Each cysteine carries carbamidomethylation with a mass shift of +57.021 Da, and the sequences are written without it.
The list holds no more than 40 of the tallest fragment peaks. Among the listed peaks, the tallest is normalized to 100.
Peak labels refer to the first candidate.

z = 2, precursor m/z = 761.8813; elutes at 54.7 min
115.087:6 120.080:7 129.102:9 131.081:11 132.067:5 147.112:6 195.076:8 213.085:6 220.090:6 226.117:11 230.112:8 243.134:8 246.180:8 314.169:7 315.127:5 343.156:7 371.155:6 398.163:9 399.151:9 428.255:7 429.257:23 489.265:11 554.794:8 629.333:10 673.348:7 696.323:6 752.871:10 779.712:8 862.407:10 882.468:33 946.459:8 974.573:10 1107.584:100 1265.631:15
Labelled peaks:
147.112: y1 +K
246.180: y2 +V
489.265: y4 +NE
882.468: y7 +FFV
1107.584: y9 +PQ
315.127: b3 +QEG
129.102: y1-H2O
398.163: b4-H2O
399.151: b4-NH3
230.112: a2
752.871: precursor-H2O 2+
226.117: PQ internal
120.080: immonium F
Plausible peptides:
  QEGTPQFFVNEVK 99%
PTMs: none; Precursor error: +1.1 ppm; Explained intensity: 55%; Bonds covered: 6 of 12; Residues whose order the peaks leave open: Q1-G3, P5-Q6, F7-V9, N10-E11

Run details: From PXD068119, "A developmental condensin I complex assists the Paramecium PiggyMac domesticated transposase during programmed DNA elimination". Species of origin: Paramecium tetraurelia. Digested with trypsin. Instrument of acquisition: timsTOF Pro 2.